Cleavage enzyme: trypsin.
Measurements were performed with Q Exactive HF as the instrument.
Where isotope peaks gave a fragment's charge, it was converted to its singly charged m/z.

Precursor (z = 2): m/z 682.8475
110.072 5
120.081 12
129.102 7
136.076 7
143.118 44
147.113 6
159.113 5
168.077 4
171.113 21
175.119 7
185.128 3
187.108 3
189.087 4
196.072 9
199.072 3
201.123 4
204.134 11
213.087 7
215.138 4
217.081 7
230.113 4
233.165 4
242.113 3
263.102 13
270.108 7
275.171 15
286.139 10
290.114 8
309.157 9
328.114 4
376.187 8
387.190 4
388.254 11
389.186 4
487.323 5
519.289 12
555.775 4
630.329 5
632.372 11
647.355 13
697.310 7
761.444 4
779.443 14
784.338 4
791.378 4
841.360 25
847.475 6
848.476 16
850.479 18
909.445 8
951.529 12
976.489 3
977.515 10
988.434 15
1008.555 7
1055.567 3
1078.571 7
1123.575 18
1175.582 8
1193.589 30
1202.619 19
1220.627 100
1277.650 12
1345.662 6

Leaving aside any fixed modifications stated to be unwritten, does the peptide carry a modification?
Yes. On the peptide: deamidation on N4.

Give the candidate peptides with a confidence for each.
1) SGPN(deam)GTAFISSGIR - 0.99

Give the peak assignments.
120.081 is imm. F; 175.119 is y1; 230.113 is internal-GTA; 242.113 is b3; 270.108 is internal-GPN(deam); 519.289 is y5; 630.329 is y13-H2O(2+); 632.372 is y6; 779.443 is y7; 850.479 is y8; 951.529 is y9; 1008.555 is y10; 1123.575 is y11; 1202.619 is y12-H2O; 1220.627 is y12; 1277.650 is y13

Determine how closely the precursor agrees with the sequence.
Taking 682.8439 as the calculated m/z, the error equals +5.3 ppm.